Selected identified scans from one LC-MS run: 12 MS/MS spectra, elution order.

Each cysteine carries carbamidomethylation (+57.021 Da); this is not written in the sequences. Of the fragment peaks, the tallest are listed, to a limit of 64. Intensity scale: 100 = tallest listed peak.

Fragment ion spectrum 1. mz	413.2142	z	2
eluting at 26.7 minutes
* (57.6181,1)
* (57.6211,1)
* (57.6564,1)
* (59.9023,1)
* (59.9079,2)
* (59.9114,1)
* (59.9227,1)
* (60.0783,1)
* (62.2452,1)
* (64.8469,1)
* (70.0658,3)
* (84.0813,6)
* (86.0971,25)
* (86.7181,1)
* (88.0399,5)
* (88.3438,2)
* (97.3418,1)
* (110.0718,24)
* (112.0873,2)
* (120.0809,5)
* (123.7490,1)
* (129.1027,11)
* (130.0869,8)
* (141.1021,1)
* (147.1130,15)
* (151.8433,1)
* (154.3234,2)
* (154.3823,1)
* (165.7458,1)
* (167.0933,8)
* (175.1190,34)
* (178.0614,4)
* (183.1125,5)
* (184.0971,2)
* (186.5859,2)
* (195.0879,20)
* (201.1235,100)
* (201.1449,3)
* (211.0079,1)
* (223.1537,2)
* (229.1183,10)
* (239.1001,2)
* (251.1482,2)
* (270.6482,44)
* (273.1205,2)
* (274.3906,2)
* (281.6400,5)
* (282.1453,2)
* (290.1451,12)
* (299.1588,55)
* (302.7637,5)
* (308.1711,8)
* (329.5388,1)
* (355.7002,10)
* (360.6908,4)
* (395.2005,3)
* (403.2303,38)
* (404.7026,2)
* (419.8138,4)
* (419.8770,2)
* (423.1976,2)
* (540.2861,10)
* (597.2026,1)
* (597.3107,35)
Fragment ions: 175.1190 = y1 +R, 290.1451 = y2 +D, 403.2303 = y3 +I, 540.2861 = y4 +H, 270.6482 = y4++, 597.3107 = y5 +G, 299.1588 = y5++, 355.7002 = y6++ +L, 229.1183 = b2 +DL, 423.1976 = b4 +GH, 273.1205 = y2-NH3, 88.0399 = a1, 201.1235 = a2, 395.2005 = a4, 404.7026 = precursor-NH3++, 167.0933 = GH-CO internal, 195.0879 = GH internal, 223.1537 = HI-CO internal, 251.1482 = HI internal, 308.1711 = LGH internal, 86.0971 = imm. L/I, 110.0718 = imm. H, 112.0873 = imm. R-NH3
Rank 1: DLGHIDR
Conf.: 99%
Runners-up: none found
PTMs: none
Monoisotopic mass: 824.4141 Da
Error: -0.3 ppm
From protein: Leucine-rich PPR motif-containing protein, mitochondrial (bsf, Q9VJ86)
Taxon: Drosophila melanogaster
Measured neutral mass: 824.414 Da
Residues the ladder does not order: none

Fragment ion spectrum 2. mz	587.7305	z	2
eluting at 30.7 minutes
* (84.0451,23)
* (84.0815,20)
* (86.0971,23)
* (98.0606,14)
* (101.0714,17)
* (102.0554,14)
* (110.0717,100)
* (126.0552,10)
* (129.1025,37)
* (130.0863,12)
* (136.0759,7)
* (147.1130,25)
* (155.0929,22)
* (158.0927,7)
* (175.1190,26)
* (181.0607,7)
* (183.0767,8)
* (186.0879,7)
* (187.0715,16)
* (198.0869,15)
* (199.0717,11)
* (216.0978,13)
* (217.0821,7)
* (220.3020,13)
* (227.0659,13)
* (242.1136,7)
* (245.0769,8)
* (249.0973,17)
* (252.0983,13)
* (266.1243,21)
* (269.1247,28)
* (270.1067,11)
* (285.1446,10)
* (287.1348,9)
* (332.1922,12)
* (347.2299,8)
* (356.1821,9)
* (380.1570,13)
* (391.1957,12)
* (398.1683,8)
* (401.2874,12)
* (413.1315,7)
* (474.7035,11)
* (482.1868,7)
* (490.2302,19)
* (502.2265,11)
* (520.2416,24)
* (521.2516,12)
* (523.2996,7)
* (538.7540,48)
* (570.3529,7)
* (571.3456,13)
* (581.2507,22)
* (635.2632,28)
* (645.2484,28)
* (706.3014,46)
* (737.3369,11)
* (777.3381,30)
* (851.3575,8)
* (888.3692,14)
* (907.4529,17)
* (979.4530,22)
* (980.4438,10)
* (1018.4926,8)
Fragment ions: 175.1190 = y1 +R, 482.1868 = y3 +M(+15.99)C, 645.2484 = y4 +Y, 245.0769 = b2 +ED, 158.0927 = y1-NH3, 581.2507 = y4-CH4SO, 737.3369 = y6-CH4SO, 227.0659 = b2-H2O, 413.1315 = b4-H2O, 102.0554 = a1, 217.0821 = a2, 84.0451 = imm. E-H2O, 136.0759 = imm. Y
Rank 1: EDEGVYM(+15.99)CR
Conf.: 90%
Runners-up: none found
PTMs: oxidation on M7
Monoisotopic mass: 1173.4431 Da
Error: +2.9 ppm
From protein: Titin (sls, Q9I7U4)
Taxon: Drosophila melanogaster
Measured neutral mass: 1173.446 Da
Residues the ladder does not order: E1-D2, E3-V5, M7-C8

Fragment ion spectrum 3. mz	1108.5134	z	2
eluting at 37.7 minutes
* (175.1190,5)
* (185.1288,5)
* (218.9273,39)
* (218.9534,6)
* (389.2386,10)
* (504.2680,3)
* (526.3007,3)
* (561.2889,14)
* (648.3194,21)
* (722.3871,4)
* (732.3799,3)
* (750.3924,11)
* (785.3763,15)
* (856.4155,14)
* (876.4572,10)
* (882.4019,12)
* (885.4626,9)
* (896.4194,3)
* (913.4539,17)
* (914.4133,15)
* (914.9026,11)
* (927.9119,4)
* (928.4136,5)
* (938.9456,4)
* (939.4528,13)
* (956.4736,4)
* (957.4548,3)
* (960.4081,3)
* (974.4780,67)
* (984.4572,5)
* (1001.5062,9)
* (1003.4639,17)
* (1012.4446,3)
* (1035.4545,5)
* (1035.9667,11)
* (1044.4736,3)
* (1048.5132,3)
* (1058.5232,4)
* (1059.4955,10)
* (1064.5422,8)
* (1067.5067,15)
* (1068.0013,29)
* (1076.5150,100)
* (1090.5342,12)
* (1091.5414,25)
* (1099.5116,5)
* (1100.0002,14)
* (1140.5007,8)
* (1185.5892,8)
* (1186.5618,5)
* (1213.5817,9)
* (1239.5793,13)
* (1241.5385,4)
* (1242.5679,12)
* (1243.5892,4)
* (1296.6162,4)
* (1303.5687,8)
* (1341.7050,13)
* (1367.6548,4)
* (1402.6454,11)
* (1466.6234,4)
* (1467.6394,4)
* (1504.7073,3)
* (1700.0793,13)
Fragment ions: 389.2386 = y3 +LEK, 504.2680 = y4 +D, 561.2889 = y5 +G, 648.3194 = y6 +S, 785.3763 = y7 +H, 856.4155 = y8 +A, 1003.4639 = y9 +M(+15.99), 1140.5007 = y10 +H, 1303.5687 = y11 +Y, 1466.6234 = y12 +Y, 185.1288 = b2 +AL, 526.3007 = b5 +LNN, 750.3924 = b7 +SH, 913.4539 = b8 +Y, 1076.5150 = b9 +Y, 1213.5817 = b10 +H, 914.4133 = b16++, 1035.4545 = b18++ +LE, 939.4528 = y9-CH4SO, 1239.5793 = y11-CH4SO, 1402.6454 = y12-CH4SO, 732.3799 = b7-H2O, 896.4194 = b8-NH3, 1058.5232 = b9-H2O, 1059.4955 = b9-NH3, 1296.6162 = b11-CH4SO, 1367.6548 = b12-CH4SO, 1504.7073 = b13-CH4SO, 885.4626 = a8, 1099.5116 = precursor-H2O++, 1100.0002 = precursor-NH3++, 1467.6394 = y12 13C
Rank 1: ALLNNSHYYHM(+15.99)AHSGDLEK
Conf.: 99%
Runners-up: none found
PTMs: oxidation on M11
Monoisotopic mass: 2215.0117 Da
Error: +0.3 ppm
From protein: Dihydrolipoyl dehydrogenase (Dld, Q9VVL7)
Taxon: Drosophila melanogaster
Measured neutral mass: 2215.012 Da
Residues the ladder does not order: A1-L2, L3-N5, S6-H7, L17-E18

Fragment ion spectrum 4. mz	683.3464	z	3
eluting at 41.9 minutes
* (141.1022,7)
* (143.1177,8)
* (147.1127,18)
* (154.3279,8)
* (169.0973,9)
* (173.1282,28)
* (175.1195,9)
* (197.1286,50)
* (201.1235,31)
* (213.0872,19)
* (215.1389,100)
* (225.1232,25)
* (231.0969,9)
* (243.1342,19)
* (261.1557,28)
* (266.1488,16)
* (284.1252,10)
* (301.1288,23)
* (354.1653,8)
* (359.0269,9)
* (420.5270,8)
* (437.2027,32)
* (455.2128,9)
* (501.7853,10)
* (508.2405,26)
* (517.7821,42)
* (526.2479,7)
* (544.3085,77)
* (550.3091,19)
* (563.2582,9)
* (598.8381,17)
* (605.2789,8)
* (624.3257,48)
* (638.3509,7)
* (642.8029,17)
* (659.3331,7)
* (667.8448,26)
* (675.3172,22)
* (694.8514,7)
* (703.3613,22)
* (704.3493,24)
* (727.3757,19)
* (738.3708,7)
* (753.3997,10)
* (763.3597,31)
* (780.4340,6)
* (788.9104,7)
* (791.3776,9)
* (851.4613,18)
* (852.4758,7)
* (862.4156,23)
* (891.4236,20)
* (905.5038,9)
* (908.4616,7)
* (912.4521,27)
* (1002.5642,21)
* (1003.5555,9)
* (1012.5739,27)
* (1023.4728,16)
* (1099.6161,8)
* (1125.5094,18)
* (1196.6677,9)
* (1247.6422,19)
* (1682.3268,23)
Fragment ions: 147.1127 = y1 +K, 261.1557 = y2 +N, 544.3085 = y5 +PSV, 780.4340 = y7 +HV, 1247.6422 = y11, 624.3257 = y11++, 667.8448 = y12++ +S, 703.3613 = y13++ +A, 243.1342 = b2 +EI, 659.3331 = y12-NH3++, 694.8514 = y13-NH3++, 225.1232 = b2-H2O, 354.1653 = b3-H2O, 455.2128 = b4-H2O, 526.2479 = b5-H2O, 215.1389 = a2, 605.2789 = PNQQH internal, 704.3493 = PNQQHV internal
Rank 1: EIETAVASPNQQHVPSVNK
Conf.: 90%
Runners-up: none found
PTMs: none
Monoisotopic mass: 2047.0334 Da
Error: -7.8 ppm
Measured neutral mass: 2047.017 Da
Residues the ladder does not order: E1-I2, E3-V6, P9-Q12, H13-V14, P15-V17
Probable co-eluting peptide: APPPPPPPLAPGEK/2 at m/z 682.88, with 169.0973 = b2, 266.1488 = b3, 905.5038 = y9, 1002.5642 = y10, 1099.6161 = y11, 1196.6677 = y12

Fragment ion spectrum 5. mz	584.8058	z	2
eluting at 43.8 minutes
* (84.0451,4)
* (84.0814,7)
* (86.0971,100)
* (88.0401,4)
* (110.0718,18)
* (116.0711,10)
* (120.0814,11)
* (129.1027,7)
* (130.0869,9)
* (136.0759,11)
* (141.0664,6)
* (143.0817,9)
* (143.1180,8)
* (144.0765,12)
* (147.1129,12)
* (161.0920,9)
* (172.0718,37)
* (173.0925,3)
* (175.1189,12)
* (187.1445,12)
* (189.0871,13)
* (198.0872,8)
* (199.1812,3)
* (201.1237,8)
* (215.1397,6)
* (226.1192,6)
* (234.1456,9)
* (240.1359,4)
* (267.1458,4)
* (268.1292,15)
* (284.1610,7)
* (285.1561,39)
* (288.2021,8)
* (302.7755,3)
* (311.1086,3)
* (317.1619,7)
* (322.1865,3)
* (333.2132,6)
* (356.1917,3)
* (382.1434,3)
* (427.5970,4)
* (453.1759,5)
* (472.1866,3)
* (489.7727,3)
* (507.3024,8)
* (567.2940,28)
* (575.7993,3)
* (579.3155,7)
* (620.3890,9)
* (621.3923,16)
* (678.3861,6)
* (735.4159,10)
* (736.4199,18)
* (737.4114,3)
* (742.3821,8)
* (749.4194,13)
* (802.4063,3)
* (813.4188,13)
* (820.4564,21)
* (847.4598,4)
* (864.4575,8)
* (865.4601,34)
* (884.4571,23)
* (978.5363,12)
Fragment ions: 147.1129 = y1 +K, 234.1456 = y2 +S, 333.2132 = y3 +V, 579.3155 = y5 +M(+15.99)V, 742.3821 = y6 +Y, 813.4188 = y7 +A, 884.4571 = y8 +A, 172.0718 = b2 +NG, 285.1561 = b3 +L, 356.1917 = b4 +A, 129.1027 = y1-H2O, 130.0869 = y1-NH3, 678.3861 = y6-CH4SO, 749.4194 = y7-CH4SO, 820.4564 = y8-CH4SO, 267.1458 = b3-H2O, 268.1292 = b3-NH3, 144.0765 = a2, 575.7993 = precursor-H2O++, 143.0817 = AA internal, 311.1086 = YM(+15.99) internal, 382.1434 = AYM(+15.99) internal, 84.0814 = imm. K-NH3, 86.0971 = imm. L/I, 136.0759 = imm. Y
Rank 1: NGLAAYM(+15.99)VVSK
Conf.: 99%
Runners-up: none found
PTMs: oxidation on M7
Monoisotopic mass: 1167.5958 Da
Error: +1.1 ppm
Measured neutral mass: 1167.597 Da
Residues the ladder does not order: N1-G2, M7-V8

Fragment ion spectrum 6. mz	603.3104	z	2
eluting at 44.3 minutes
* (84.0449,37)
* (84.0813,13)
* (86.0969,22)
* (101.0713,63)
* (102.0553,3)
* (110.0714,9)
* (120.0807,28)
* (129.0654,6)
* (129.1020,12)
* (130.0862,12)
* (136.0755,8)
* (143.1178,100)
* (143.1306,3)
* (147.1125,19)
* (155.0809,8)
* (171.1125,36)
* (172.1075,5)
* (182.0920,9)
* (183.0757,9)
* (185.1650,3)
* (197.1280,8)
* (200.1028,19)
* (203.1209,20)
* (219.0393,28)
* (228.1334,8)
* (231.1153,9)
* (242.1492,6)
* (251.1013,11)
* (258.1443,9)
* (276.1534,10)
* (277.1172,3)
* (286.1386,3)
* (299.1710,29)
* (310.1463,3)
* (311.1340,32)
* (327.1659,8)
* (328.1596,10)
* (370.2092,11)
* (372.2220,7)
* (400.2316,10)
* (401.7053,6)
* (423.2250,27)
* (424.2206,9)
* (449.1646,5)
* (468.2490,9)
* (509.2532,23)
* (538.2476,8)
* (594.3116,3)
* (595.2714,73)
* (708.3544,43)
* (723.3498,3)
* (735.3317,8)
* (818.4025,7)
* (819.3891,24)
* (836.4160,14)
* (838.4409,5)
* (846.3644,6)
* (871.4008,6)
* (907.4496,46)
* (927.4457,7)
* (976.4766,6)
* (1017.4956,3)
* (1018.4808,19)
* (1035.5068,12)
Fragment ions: 147.1125 = y1 +K, 276.1534 = y2 +E, 423.2250 = y3 +F, 538.2476 = y4 +D, 595.2714 = y5 +G, 708.3544 = y6 +I, 836.4160 = y7 +Q, 907.4496 = y8 +A, 1035.5068 = y9 +Q, 171.1125 = b2 +AV, 299.1710 = b3 +Q, 370.2092 = b4 +A, 129.1020 = y1-H2O, 130.0862 = y1-NH3, 258.1443 = y2-H2O, 818.4025 = y7-H2O, 819.3891 = y7-NH3, 1017.4956 = y9-H2O, 1018.4808 = y9-NH3, 509.2532 = y9-H2O++, 143.1178 = a2, 172.1075 = QA-CO internal, 200.1028 = QA internal, 228.1334 = VQ internal, 242.1492 = QI internal, 277.1172 = FE internal, 286.1386 = IGD internal, 328.1596 = QAQ internal, 449.1646 = GDFE internal, 84.0449 = imm. E-H2O, 84.0813 = imm. K-NH3, 86.0969 = imm. L/I, 101.0713 = imm. Q, 102.0553 = imm. E, 120.0807 = imm. F
Rank 1: AVQAQIGDFEK
Conf.: 99%
Runners-up: none found
PTMs: none
Monoisotopic mass: 1204.6088 Da
Error: -2.1 ppm
Measured neutral mass: 1204.606 Da
Residues the ladder does not order: A1-V2

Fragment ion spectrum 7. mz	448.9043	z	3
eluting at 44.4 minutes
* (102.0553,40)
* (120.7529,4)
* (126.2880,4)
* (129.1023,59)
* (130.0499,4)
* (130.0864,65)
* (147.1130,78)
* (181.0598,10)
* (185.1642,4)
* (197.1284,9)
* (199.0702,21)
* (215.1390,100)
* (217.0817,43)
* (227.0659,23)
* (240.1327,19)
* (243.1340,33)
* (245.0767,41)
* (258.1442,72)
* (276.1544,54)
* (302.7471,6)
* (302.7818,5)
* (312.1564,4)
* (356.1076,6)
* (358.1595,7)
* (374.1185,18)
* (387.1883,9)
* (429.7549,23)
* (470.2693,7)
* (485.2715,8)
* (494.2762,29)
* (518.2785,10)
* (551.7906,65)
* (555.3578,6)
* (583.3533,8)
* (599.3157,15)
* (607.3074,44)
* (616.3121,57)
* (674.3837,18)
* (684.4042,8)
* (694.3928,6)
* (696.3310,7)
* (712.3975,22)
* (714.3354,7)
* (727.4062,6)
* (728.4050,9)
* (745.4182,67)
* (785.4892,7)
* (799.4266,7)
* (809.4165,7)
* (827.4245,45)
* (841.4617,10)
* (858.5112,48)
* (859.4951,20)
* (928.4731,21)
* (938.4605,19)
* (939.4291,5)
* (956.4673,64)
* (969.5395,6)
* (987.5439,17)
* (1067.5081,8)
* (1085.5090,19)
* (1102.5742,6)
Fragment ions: 147.1130 = y1 +K, 276.1544 = y2 +E, 518.2785 = y4 +LE, 674.3837 = y5 +R, 745.4182 = y6 +A, 858.5112 = y7 +I, 429.7549 = y7++, 987.5439 = y8 +E, 494.2762 = y8++, 1102.5742 = y9 +D, 551.7906 = y9++, 616.3121 = y10++ +E, 243.1340 = b2 +IE, 358.1595 = b3 +D, 827.4245 = b7, 129.1023 = y1-H2O, 130.0864 = y1-NH3, 258.1442 = y2-H2O, 387.1883 = y3-H2O, 727.4062 = y6-H2O, 969.5395 = y8-H2O, 485.2715 = y8-H2O++, 607.3074 = y10-H2O++, 809.4165 = b7-H2O, 215.1390 = a2, 799.4266 = a7, 217.0817 = ED-CO internal, 227.0659 = ED-H2O internal, 245.0767 = ED internal, 356.1076 = EDE-H2O internal, 374.1185 = EDE internal, 470.2693 = EIAR internal, 102.0553 = imm. E
Rank 1: IEDEIARLEEK
Conf.: 99%
Runners-up: none found
PTMs: none
Monoisotopic mass: 1343.6933 Da
Error: -1.6 ppm
Measured neutral mass: 1343.691 Da
Residues the ladder does not order: L8-E9

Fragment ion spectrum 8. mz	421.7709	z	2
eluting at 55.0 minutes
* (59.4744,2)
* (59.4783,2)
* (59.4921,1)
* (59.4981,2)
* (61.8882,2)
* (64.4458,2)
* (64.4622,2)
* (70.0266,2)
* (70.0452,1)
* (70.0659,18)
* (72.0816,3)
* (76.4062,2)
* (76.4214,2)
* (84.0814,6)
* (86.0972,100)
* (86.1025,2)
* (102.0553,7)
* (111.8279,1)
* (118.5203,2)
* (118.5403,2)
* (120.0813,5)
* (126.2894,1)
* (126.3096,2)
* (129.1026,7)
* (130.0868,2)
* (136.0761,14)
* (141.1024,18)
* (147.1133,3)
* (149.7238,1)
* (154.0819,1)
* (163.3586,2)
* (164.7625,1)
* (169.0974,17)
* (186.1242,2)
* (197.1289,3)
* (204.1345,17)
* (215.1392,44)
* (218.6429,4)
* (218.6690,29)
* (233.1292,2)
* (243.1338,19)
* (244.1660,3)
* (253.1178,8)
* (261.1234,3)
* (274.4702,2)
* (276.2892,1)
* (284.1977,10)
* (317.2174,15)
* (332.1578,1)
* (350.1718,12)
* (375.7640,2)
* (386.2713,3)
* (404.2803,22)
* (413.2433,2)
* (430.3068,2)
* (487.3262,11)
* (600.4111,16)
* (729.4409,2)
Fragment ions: 147.1133 = y1 +K, 204.1345 = y2 +G, 317.2174 = y3 +L, 430.3068 = y4 +L, 487.3262 = y5 +G, 244.1660 = y5++, 600.4111 = y6 +L, 729.4409 = y7 +E, 243.1338 = b2 +LE, 413.2433 = b4 +LG, 129.1026 = y1-H2O, 130.0868 = y1-NH3, 186.1242 = y2-H2O, 215.1392 = a2, 284.1977 = LGL internal, 84.0814 = imm. K-NH3, 86.0972 = imm. L/I, 102.0553 = imm. E
Rank 1: LELGLLGK
Conf.: 99%
Runners-up: none found
PTMs: none
Monoisotopic mass: 841.5273 Da
Error: -0.1 ppm
From protein: Alanine--tRNA ligase, mitochondrial (AlaRS-m, Q9VRJ1)
Taxon: Drosophila melanogaster
Measured neutral mass: 841.527 Da
Residues the ladder does not order: none

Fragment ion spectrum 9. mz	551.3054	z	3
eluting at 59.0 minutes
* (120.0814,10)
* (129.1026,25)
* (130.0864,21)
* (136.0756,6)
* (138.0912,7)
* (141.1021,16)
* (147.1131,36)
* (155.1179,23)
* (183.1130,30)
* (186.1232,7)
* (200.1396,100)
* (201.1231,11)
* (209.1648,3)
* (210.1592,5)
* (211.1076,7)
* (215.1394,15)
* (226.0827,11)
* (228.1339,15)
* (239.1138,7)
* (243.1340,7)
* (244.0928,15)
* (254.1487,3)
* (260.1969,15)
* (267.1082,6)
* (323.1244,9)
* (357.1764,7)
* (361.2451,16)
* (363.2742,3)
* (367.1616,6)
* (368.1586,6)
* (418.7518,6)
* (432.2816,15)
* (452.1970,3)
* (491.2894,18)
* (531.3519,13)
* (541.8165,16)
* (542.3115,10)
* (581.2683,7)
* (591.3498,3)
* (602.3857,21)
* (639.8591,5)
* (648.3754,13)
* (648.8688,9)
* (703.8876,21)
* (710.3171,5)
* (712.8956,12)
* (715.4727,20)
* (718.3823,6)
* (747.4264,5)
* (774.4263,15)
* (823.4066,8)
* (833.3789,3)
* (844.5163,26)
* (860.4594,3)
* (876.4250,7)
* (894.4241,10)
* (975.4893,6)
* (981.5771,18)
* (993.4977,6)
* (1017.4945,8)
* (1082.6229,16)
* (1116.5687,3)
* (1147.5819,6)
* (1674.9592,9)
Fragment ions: 147.1131 = y1 +K, 260.1969 = y2 +L, 361.2451 = y3 +T, 432.2816 = y4 +A, 531.3519 = y5 +V, 602.3857 = y6 +A, 715.4727 = y7 +L, 844.5163 = y8 +E, 981.5771 = y9 +H, 491.2894 = y9++, 1082.6229 = y10 +T, 541.8165 = y10++, 591.3498 = y11++ +V, 648.3754 = y12++ +N, 712.8956 = y13++ +E, 228.1339 = b2 +NL, 357.1764 = b3 +E, 129.1026 = y1-H2O, 130.0864 = y1-NH3, 639.8591 = y12-NH3++, 703.8876 = y13-H2O++, 211.1076 = b2-NH3, 200.1396 = a2, 183.1130 = VT-H2O internal, 201.1231 = VT internal, 215.1394 = TL internal, 226.0827 = EN-H2O internal, 239.1138 = TH internal, 243.1340 = LE internal, 244.0928 = EN internal, 267.1082 = HE internal, 368.1586 = THE internal
Rank 1: NLENVTHELAVATLK
Conf.: 99%
Runners-up: none found
PTMs: none
Monoisotopic mass: 1650.8941 Da
Error: +0.2 ppm
Measured neutral mass: 1650.894 Da
Residues the ladder does not order: N1-L2

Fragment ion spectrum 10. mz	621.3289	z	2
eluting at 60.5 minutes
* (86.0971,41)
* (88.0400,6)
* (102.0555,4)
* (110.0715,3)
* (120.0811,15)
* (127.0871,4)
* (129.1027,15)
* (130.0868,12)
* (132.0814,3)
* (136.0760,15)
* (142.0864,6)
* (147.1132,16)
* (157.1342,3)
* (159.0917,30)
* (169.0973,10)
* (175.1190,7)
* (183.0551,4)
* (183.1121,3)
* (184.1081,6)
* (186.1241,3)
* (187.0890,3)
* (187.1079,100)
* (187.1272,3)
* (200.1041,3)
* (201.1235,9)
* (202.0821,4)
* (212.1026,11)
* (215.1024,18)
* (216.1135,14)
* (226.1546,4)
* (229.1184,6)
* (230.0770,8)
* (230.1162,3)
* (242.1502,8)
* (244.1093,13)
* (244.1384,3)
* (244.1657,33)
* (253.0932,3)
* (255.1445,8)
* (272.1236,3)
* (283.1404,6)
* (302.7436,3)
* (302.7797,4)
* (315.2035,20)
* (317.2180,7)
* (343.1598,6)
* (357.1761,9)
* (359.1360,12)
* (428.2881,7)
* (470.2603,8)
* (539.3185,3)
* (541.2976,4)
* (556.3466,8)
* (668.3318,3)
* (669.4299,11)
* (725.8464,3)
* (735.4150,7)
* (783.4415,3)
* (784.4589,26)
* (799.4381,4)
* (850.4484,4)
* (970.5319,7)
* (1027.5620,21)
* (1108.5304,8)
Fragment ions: 147.1132 = y1 +K, 244.1657 = y2 +P, 315.2035 = y3 +A, 428.2881 = y4 +L, 556.3466 = y5 +Q, 669.4299 = y6 +I, 784.4589 = y7 +D, 970.5319 = y8 +W, 1027.5620 = y9 +G, 215.1024 = b2 +DV, 272.1236 = b3 +G, 129.1027 = y1-H2O, 130.0868 = y1-NH3, 226.1546 = y2-H2O, 539.3185 = y5-NH3, 88.0400 = a1, 187.1079 = a2, 169.0973 = AP internal, 201.1235 = DI-CO internal, 216.1135 = GW-CO internal, 229.1184 = DI internal, 242.1502 = IQ internal, 244.1093 = GW internal, 357.1761 = DIQ internal, 359.1360 = GWD internal, 470.2603 = DIQL internal, 86.0971 = imm. L/I, 159.0917 = imm. W
Rank 1: DVGWDIQLAPK
Conf.: 99%
Runners-up: none found
PTMs: none
Monoisotopic mass: 1240.6452 Da
Error: -1.6 ppm
Measured neutral mass: 1240.643 Da
Residues the ladder does not order: D1-V2

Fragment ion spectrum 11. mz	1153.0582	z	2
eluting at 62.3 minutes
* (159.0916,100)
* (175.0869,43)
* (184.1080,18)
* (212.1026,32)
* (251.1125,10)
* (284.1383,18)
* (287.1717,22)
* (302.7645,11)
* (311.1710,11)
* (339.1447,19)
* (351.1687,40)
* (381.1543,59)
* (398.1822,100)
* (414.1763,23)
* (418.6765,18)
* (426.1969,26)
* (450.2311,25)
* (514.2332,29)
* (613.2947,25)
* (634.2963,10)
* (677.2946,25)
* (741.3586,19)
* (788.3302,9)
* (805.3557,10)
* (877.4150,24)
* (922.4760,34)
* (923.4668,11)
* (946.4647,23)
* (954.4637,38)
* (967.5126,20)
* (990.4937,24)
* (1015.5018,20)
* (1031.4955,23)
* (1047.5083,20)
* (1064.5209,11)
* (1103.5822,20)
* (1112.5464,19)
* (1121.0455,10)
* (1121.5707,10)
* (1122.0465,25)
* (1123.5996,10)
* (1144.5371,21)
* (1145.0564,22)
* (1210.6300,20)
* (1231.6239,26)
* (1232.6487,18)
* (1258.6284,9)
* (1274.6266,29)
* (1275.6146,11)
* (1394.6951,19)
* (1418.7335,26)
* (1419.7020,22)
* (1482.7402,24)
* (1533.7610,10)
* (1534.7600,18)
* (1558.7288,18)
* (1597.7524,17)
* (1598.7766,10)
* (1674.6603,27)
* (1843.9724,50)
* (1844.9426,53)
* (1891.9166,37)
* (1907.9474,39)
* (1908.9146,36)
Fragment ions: 351.1687 = y3 +GM(+15.99)K, 514.2332 = y4 +Y, 677.2946 = y5 +Y, 805.3557 = y6 +Q, 1482.7402 = y13, 1597.7524 = y14 +D, 1907.9474 = y17 +PNV, 954.4637 = y17++, 1047.5083 = y18++ +W, 212.1026 = b2 +NP, 398.1822 = b3 +W, 287.1717 = y3-CH4SO, 450.2311 = y4-CH4SO, 613.2947 = y5-CH4SO, 741.3586 = y6-CH4SO, 788.3302 = y6-NH3, 1418.7335 = y13-CH4SO, 1533.7610 = y14-CH4SO, 1015.5018 = y18-CH4SO++, 381.1543 = b3-NH3, 184.1080 = a2, 1144.5371 = precursor-NH3++, 311.1710 = PNV internal, 426.1969 = PNVD internal, 634.2963 = PNVDAH internal, 159.0916 = imm. W
Rank 1: NPWPNVDAHSGVLLQYYGM(+15.99)K
Conf.: 90%
Runners-up: none found
PTMs: oxidation on M19
Monoisotopic mass: 2304.0997 Da
Error: +0.9 ppm
Measured neutral mass: 2304.102 Da
Residues the ladder does not order: N1-P2, P4-V6, A8-L14, G18-K20

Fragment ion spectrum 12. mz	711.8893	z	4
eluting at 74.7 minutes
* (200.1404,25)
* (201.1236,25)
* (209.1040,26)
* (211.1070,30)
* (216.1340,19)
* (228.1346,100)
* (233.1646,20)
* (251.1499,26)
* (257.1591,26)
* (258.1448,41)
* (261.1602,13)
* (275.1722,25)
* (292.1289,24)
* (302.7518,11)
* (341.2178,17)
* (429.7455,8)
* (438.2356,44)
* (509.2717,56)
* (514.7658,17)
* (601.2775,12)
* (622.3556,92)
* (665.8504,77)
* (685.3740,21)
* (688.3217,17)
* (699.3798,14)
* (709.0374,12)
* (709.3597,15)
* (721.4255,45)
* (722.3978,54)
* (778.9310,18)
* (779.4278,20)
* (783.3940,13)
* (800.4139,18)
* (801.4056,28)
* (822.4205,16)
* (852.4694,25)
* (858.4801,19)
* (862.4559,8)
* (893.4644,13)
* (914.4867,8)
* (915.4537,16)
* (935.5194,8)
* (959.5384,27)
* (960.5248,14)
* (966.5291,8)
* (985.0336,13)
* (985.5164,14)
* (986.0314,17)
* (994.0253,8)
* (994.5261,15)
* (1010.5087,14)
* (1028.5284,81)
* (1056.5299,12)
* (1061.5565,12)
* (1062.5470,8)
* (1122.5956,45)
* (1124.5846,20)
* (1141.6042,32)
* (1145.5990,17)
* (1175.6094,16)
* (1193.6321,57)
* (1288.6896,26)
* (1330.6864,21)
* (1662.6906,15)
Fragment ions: 275.1722 = y2 +QK, 438.2356 = y3 +Y, 509.2717 = y4 +A, 622.3556 = y5 +L, 721.4255 = y6 +V, 858.4801 = y7 +H, 429.7455 = y7++, 959.5384 = y8 +T, 1122.5956 = y9 +Y, 1193.6321 = y10 +A, 1330.6864 = y11 +H, 665.8504 = y11++, 722.3978 = y12++ +L, 778.9310 = y13++ +I, 852.4694 = y14++ +F, 966.5291 = y16++ +DL, 228.1346 = b2 +LN, 341.2178 = b3 +L, 800.4139 = b7, 1028.5284 = b9 +LD, 514.7658 = b9++, 1141.6042 = b10 +L, 1288.6896 = b11 +F, 994.0253 = b17++, 1062.5470 = b18++ +H, 779.4278 = b20+++ +VL, 257.1591 = y2-H2O, 258.1448 = y2-NH3, 1175.6094 = y10-H2O, 211.1070 = b2-NH3, 783.3940 = b7-NH3, 1010.5087 = b9-H2O, 1124.5846 = b10-NH3, 985.0336 = b17-H2O++, 985.5164 = b17-NH3++, 200.1404 = a2, 201.1236 = LS internal, 209.1040 = HA internal, 216.1340 = SK internal, 233.1646 = LF-CO internal, 251.1499 = LH internal, 261.1602 = LF internal, 292.1289 = YQ internal, 994.5261 = b17++ 13C
Rank 1: LNLSKEDLDLFILHAYTHVLAYQK
Conf.: 99%
Runners-up: none found
PTMs: none
Monoisotopic mass: 2843.5222 Da
Error: +2.1 ppm
From protein: MICOS complex subunit Mic60 (Mitofilin, P91928)
Taxon: Drosophila melanogaster
Measured neutral mass: 2843.528 Da
Residues the ladder does not order: L1-N2, S4-D7, Q23-K24

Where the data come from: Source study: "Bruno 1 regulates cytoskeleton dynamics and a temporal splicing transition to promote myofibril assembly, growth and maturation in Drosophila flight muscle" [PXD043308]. Origin (species): Drosophila melanogaster. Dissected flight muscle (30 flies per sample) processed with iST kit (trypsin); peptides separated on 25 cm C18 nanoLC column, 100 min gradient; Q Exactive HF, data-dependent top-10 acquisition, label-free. Sample conditions: material: flight muscle. The peptides result from digestion with trypsin. Run on Q Exactive HF, fragmented with HCD.